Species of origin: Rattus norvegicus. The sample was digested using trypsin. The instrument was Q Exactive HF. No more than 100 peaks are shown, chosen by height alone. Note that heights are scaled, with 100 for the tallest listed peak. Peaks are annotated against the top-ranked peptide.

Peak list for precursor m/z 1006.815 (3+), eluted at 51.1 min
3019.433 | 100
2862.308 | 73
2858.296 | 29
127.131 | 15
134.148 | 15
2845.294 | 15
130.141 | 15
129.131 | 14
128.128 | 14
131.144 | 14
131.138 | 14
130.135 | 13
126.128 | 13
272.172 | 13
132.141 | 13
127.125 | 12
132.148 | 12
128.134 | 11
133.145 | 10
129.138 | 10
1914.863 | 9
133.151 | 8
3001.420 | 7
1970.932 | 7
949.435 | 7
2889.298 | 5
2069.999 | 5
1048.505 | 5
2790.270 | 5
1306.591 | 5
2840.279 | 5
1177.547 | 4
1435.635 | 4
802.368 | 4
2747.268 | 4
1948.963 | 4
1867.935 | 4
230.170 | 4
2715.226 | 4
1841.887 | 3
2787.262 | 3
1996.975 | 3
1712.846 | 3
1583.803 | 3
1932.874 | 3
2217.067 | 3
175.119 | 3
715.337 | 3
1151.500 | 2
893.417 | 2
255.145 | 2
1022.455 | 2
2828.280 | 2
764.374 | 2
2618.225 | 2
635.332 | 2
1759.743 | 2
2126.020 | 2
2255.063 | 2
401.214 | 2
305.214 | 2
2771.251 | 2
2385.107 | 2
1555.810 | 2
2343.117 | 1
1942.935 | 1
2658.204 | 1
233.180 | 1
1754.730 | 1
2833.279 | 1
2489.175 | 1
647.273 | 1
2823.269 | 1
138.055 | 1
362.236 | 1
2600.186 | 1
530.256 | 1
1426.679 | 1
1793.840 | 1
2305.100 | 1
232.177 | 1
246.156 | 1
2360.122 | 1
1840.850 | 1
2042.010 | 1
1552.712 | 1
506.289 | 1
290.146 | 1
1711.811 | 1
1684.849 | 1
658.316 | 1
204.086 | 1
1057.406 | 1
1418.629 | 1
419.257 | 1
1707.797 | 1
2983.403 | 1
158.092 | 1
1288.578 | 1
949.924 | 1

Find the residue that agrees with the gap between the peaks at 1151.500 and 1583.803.
Gap of 432.303 observed, consistent with residue mass 432.302 for lysine (K) with a TMTpro tag.

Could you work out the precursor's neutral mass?
3017.423 Da, the result of (m/z minus 1.00728) times 3.

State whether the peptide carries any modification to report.
Yes, the following: a TMTpro tag on the N-terminus and a TMTpro tag on K9.

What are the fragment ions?
175.119 y1 +R | 272.172 y2 +P | 401.214 y3 +E | 530.256 y4 +E | 658.316 y5 +Q | 715.337 y6 +G | 802.368 y7 +S | 949.435 y8 +F | 1048.505 y9 +V | 1177.547 y10 +E | 1306.591 y11 +E | 1435.635 y12 +E | 1867.935 y13 +K(tmtpro) | 1996.975 y14 +E | 2126.020 y15 +E | 2255.063 y16 +E | 2600.186 y19 +SEE | 362.236 b1 +(tmtpro)-G | 419.257 b2 +G | 506.289 b3 +S | 635.332 b4 +E | 764.374 b5 +E | 893.417 b6 +E | 1022.455 b7 +E | 1151.500 b8 +E | 1583.803 b9 +K(tmtpro) | 1712.846 b10 +E | 1841.887 b11 +E | 1970.932 b12 +E | 2069.999 b13 +V | 2217.067 b14 +F | 2489.175 b17 +SGQ | 2618.225 b18 +E | 2747.268 b19 +E | 158.092 y1-NH3 | 255.145 y2-NH3 | 1288.578 y11-H2O | 2343.117 b16-H2O | 1555.810 a9 | 1684.849 a10 | 1942.935 a12 | 2042.010 a13 | 305.214 cleaved tag | 126.128 reporter | 127.125 reporter | 127.131 reporter | 128.128 reporter | 128.134 reporter | 129.131 reporter | 129.138 reporter | 130.135 reporter | 130.141 reporter | 131.138 reporter | 131.144 reporter | 132.141 reporter | 132.148 reporter | 133.145 reporter | 133.151 reporter | 134.148 reporter

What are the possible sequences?
  (tmtpro)-GGSEEEEEK(tmtpro)EEEVFSGQEEPR	confident, 99%

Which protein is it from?
Transmembrane protein 119 (Tmem119, A6J222), residues 197 to 217.